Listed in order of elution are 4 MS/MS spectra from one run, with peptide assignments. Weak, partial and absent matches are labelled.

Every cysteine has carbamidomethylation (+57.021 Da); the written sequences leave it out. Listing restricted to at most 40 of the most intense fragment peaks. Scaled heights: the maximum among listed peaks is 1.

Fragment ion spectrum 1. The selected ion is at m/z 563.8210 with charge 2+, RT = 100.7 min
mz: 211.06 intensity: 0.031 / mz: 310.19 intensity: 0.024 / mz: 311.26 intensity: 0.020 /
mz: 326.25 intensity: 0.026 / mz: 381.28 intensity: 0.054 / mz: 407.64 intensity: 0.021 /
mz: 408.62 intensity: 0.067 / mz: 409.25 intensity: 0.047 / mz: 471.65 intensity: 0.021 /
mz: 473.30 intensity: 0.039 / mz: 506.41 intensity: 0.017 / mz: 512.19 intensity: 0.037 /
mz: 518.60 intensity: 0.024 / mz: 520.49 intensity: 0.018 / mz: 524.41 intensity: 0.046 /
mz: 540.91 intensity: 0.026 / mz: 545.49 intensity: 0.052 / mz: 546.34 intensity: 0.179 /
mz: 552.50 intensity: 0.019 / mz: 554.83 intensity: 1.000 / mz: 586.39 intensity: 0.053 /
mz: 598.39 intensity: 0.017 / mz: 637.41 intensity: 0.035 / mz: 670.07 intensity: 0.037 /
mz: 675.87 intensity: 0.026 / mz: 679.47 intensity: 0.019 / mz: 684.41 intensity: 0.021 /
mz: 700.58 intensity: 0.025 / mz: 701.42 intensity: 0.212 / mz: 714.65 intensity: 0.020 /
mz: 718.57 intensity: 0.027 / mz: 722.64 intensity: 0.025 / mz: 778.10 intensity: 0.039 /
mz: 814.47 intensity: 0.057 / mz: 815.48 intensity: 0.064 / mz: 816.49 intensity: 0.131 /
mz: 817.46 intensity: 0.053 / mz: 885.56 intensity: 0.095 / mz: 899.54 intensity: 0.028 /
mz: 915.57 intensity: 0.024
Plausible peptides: {"QLAIDLFGNK(+8)": 0.99}
PTMs: a heavy SILAC label on K10 | Backbone bonds with an ion: 6 of 9 | Protein match: ATP-dependent Clp protease ATP-binding subunit ClpL (clpL, Q99R88) | Protein positions: 469-478
Peak assignments:
mz: 211.06 intensity: 0.031 label: n/a / mz: 310.19 intensity: 0.024 label: n/a / mz: 311.26 intensity: 0.020 label: n/a /
mz: 326.25 intensity: 0.026 label: y_3 / mz: 381.28 intensity: 0.054 label: n/a / mz: 407.64 intensity: 0.021 label: n/a /
mz: 408.62 intensity: 0.067 label: n/a / mz: 409.25 intensity: 0.047 label: b_4-NH3 / mz: 471.65 intensity: 0.021 label: n/a /
mz: 473.30 intensity: 0.039 label: y_4 / mz: 506.41 intensity: 0.017 label: n/a / mz: 512.19 intensity: 0.037 label: n/a /
mz: 518.60 intensity: 0.024 label: n/a / mz: 520.49 intensity: 0.018 label: n/a / mz: 524.41 intensity: 0.046 label: b_5-NH3 /
mz: 540.91 intensity: 0.026 label: n/a / mz: 545.49 intensity: 0.052 label: n/a / mz: 546.34 intensity: 0.179 label: n/a /
mz: 552.50 intensity: 0.019 label: n/a / mz: 554.83 intensity: 1.000 label: prec-H2O++ / mz: 586.39 intensity: 0.053 label: y_5 /
mz: 598.39 intensity: 0.017 label: n/a / mz: 637.41 intensity: 0.035 label: b_6-NH3 / mz: 670.07 intensity: 0.037 label: n/a /
mz: 675.87 intensity: 0.026 label: n/a / mz: 679.47 intensity: 0.019 label: n/a / mz: 684.41 intensity: 0.021 label: y_6-NH3 /
mz: 700.58 intensity: 0.025 label: n/a / mz: 701.42 intensity: 0.212 label: y_6 / mz: 714.65 intensity: 0.020 label: n/a /
mz: 718.57 intensity: 0.027 label: n/a / mz: 722.64 intensity: 0.025 label: n/a / mz: 778.10 intensity: 0.039 label: n/a /
mz: 814.47 intensity: 0.057 label: y_7 / mz: 815.48 intensity: 0.064 label: n/a / mz: 816.49 intensity: 0.131 label: n/a /
mz: 817.46 intensity: 0.053 label: n/a / mz: 885.56 intensity: 0.095 label: y_8 / mz: 899.54 intensity: 0.028 label: n/a /
mz: 915.57 intensity: 0.024 label: n/a

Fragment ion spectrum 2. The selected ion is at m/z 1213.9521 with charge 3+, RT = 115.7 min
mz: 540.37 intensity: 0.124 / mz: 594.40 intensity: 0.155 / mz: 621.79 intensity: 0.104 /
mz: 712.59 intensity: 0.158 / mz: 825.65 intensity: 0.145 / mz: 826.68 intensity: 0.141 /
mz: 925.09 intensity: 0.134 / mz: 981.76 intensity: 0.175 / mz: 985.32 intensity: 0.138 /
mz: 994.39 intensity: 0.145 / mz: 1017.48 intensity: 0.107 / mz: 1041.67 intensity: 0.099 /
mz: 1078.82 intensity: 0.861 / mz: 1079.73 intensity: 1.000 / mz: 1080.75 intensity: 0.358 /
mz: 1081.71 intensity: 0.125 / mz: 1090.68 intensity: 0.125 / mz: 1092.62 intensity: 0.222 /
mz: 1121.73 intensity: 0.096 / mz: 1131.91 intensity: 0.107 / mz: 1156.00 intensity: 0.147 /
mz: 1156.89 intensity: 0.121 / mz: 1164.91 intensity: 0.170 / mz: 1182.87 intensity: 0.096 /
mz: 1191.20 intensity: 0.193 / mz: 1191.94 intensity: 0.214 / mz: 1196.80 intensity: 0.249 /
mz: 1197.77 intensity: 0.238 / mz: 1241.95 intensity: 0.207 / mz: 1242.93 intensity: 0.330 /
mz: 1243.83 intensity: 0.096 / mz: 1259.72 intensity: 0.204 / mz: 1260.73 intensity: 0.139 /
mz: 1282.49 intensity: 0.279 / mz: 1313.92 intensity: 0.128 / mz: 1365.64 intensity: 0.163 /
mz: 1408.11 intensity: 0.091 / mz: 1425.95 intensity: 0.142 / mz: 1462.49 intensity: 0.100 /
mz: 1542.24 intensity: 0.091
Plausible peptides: {"MFSPSPAHFGAEPNSNTNVIDLAYPGVLPVVNKR picked at isotope +1": 0.40, "MFSPSPAHFGAEPN(deam)SNTNVIDLAYPGVLPVVNKR": 0.15, "MFSPSPAHFGAEPNSNTN(deam)VIDLAYPGVLPVVNKR": 0.10, "MFSPSPAHFGAEPNSNTNVIDLAYPGVLPVVN(deam)KR": 0.05}
Peak assignments under the best match:
mz: 540.37 intensity: 0.124 label: n/a / mz: 594.40 intensity: 0.155 label: n/a / mz: 621.79 intensity: 0.104 label: n/a /
mz: 712.59 intensity: 0.158 label: y_6 / mz: 825.65 intensity: 0.145 label: y_7 / mz: 826.68 intensity: 0.141 label: n/a /
mz: 925.09 intensity: 0.134 label: n/a / mz: 981.76 intensity: 0.175 label: y_9 / mz: 985.32 intensity: 0.138 label: n/a /
mz: 994.39 intensity: 0.145 label: n/a / mz: 1017.48 intensity: 0.107 label: n/a / mz: 1041.67 intensity: 0.099 label: n/a /
mz: 1078.82 intensity: 0.861 label: y_10 / mz: 1079.73 intensity: 1.000 label: n/a / mz: 1080.75 intensity: 0.358 label: n/a /
mz: 1081.71 intensity: 0.125 label: n/a / mz: 1090.68 intensity: 0.125 label: n/a / mz: 1092.62 intensity: 0.222 label: n/a /
mz: 1121.73 intensity: 0.096 label: n/a / mz: 1131.91 intensity: 0.107 label: n/a / mz: 1156.00 intensity: 0.147 label: b_33+++ or b_22-NH3++ /
mz: 1156.89 intensity: 0.121 label: n/a / mz: 1164.91 intensity: 0.170 label: n/a / mz: 1182.87 intensity: 0.096 label: n/a /
mz: 1191.20 intensity: 0.193 label: n/a / mz: 1191.94 intensity: 0.214 label: n/a / mz: 1196.80 intensity: 0.249 label: n/a /
mz: 1197.77 intensity: 0.238 label: n/a / mz: 1241.95 intensity: 0.207 label: y_11 / mz: 1242.93 intensity: 0.330 label: n/a /
mz: 1243.83 intensity: 0.096 label: n/a / mz: 1259.72 intensity: 0.204 label: b_12 / mz: 1260.73 intensity: 0.139 label: b_12 isotope /
mz: 1282.49 intensity: 0.279 label: n/a / mz: 1313.92 intensity: 0.128 label: n/a / mz: 1365.64 intensity: 0.163 label: n/a /
mz: 1408.11 intensity: 0.091 label: b_27++ or y_13-H2O / mz: 1425.95 intensity: 0.142 label: y_13 / mz: 1462.49 intensity: 0.100 label: n/a /
mz: 1542.24 intensity: 0.091 label: n/a

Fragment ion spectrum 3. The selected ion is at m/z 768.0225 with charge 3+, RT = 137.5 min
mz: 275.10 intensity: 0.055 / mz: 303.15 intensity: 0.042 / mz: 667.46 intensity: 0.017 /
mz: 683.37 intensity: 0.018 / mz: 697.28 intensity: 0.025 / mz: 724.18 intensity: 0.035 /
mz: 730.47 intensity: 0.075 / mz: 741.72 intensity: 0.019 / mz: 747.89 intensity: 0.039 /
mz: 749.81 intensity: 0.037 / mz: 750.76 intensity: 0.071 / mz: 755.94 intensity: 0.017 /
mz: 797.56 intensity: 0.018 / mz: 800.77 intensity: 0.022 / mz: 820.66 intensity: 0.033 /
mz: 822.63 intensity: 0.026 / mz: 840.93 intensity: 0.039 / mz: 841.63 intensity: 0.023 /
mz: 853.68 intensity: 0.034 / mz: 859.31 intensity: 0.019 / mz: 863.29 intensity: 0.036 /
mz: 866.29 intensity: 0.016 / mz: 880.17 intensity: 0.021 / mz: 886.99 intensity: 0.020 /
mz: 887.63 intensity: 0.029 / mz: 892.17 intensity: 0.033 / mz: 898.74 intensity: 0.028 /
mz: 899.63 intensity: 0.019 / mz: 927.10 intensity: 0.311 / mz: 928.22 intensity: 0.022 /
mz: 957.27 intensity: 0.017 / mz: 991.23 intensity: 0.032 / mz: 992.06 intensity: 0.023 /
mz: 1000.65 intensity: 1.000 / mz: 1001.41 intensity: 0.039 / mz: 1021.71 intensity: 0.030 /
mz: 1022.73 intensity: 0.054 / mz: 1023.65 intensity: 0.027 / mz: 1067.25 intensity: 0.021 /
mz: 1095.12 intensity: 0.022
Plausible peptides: {"(+26)-LYFGDSVETDEDISKEWSR": 0.60}
Peak assignments:
mz: 275.10 intensity: 0.055 label: a_2 / mz: 303.15 intensity: 0.042 label: b_2 / mz: 667.46 intensity: 0.017 label: n/a /
mz: 683.37 intensity: 0.018 label: n/a / mz: 697.28 intensity: 0.025 label: n/a / mz: 724.18 intensity: 0.035 label: n/a /
mz: 730.47 intensity: 0.075 label: n/a / mz: 741.72 intensity: 0.019 label: n/a / mz: 747.89 intensity: 0.039 label: y_12++ /
mz: 749.81 intensity: 0.037 label: n/a / mz: 750.76 intensity: 0.071 label: n/a / mz: 755.94 intensity: 0.017 label: n/a /
mz: 797.56 intensity: 0.018 label: n/a / mz: 800.77 intensity: 0.022 label: n/a / mz: 820.66 intensity: 0.033 label: n/a /
mz: 822.63 intensity: 0.026 label: n/a / mz: 840.93 intensity: 0.039 label: y_14++ / mz: 841.63 intensity: 0.023 label: n/a /
mz: 853.68 intensity: 0.034 label: n/a / mz: 859.31 intensity: 0.019 label: n/a / mz: 863.29 intensity: 0.036 label: n/a /
mz: 866.29 intensity: 0.016 label: n/a / mz: 880.17 intensity: 0.021 label: n/a / mz: 886.99 intensity: 0.020 label: n/a /
mz: 887.63 intensity: 0.029 label: n/a / mz: 892.17 intensity: 0.033 label: n/a / mz: 898.74 intensity: 0.028 label: y_15++ /
mz: 899.63 intensity: 0.019 label: n/a / mz: 927.10 intensity: 0.311 label: y_16++ / mz: 928.22 intensity: 0.022 label: n/a /
mz: 957.27 intensity: 0.017 label: n/a / mz: 991.23 intensity: 0.032 label: n/a / mz: 992.06 intensity: 0.023 label: n/a /
mz: 1000.65 intensity: 1.000 label: y_17++ / mz: 1001.41 intensity: 0.039 label: n/a / mz: 1021.71 intensity: 0.030 label: n/a /
mz: 1022.73 intensity: 0.054 label: n/a / mz: 1023.65 intensity: 0.027 label: n/a / mz: 1067.25 intensity: 0.021 label: n/a /
mz: 1095.12 intensity: 0.022 label: n/a

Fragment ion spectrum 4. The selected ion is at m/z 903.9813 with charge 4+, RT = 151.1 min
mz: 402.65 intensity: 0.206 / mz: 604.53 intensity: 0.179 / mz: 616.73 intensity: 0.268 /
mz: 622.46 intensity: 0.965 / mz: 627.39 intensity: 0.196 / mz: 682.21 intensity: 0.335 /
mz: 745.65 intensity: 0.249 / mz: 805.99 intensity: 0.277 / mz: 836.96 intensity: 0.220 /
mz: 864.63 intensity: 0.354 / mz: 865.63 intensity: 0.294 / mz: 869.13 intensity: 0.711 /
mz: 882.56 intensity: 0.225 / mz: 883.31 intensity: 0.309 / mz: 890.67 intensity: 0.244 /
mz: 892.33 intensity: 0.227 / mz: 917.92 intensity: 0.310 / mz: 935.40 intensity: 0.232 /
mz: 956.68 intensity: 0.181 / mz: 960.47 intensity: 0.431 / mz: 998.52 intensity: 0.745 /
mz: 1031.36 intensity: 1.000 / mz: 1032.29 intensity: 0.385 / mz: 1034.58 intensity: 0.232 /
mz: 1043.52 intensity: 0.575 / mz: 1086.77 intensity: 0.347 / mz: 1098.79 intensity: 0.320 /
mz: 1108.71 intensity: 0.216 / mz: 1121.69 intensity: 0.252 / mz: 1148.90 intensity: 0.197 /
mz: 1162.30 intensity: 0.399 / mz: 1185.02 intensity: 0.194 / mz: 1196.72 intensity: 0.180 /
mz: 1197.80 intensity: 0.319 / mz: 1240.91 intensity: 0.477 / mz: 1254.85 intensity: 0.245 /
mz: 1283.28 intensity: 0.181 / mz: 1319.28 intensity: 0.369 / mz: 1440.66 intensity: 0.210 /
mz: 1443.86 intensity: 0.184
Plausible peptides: {"GGVDLANEVLEVIDQPNSFK(+8)PLYELELPLEQK(+8)": 0.60}
Peak assignments:
mz: 402.65 intensity: 0.206 label: n/a / mz: 604.53 intensity: 0.179 label: n/a / mz: 616.73 intensity: 0.268 label: n/a /
mz: 622.46 intensity: 0.965 label: y_5 / mz: 627.39 intensity: 0.196 label: b_7 / mz: 682.21 intensity: 0.335 label: n/a /
mz: 745.65 intensity: 0.249 label: n/a / mz: 805.99 intensity: 0.277 label: n/a / mz: 836.96 intensity: 0.220 label: n/a /
mz: 864.63 intensity: 0.354 label: y_7 / mz: 865.63 intensity: 0.294 label: n/a / mz: 869.13 intensity: 0.711 label: n/a /
mz: 882.56 intensity: 0.225 label: b_17++ or y_22+++ / mz: 883.31 intensity: 0.309 label: n/a / mz: 890.67 intensity: 0.244 label: n/a /
mz: 892.33 intensity: 0.227 label: n/a / mz: 917.92 intensity: 0.310 label: n/a / mz: 935.40 intensity: 0.232 label: n/a /
mz: 956.68 intensity: 0.181 label: n/a / mz: 960.47 intensity: 0.431 label: n/a / mz: 998.52 intensity: 0.745 label: n/a /
mz: 1031.36 intensity: 1.000 label: y_17++ / mz: 1032.29 intensity: 0.385 label: n/a / mz: 1034.58 intensity: 0.232 label: y_26+++ /
mz: 1043.52 intensity: 0.575 label: n/a / mz: 1086.77 intensity: 0.347 label: n/a / mz: 1098.79 intensity: 0.320 label: n/a /
mz: 1108.71 intensity: 0.216 label: n/a / mz: 1121.69 intensity: 0.252 label: n/a / mz: 1148.90 intensity: 0.197 label: n/a /
mz: 1162.30 intensity: 0.399 label: n/a / mz: 1185.02 intensity: 0.194 label: n/a / mz: 1196.72 intensity: 0.180 label: b_12 /
mz: 1197.80 intensity: 0.319 label: n/a / mz: 1240.91 intensity: 0.477 label: n/a / mz: 1254.85 intensity: 0.245 label: n/a /
mz: 1283.28 intensity: 0.181 label: n/a / mz: 1319.28 intensity: 0.369 label: n/a / mz: 1440.66 intensity: 0.210 label: n/a /
mz: 1443.86 intensity: 0.184 label: n/a

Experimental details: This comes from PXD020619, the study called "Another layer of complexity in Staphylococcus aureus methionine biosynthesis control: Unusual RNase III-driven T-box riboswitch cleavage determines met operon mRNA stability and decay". This sample is of Staphylococcus aureus subsp. aureus str. Newman origin. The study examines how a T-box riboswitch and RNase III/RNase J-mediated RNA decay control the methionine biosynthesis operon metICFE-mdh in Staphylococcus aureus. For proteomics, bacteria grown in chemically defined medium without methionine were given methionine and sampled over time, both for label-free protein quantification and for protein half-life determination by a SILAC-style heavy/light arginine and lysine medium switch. enzyme=trypsin. Fragment ions were generated by CID. Fragment tolerance: 0.5 m/z.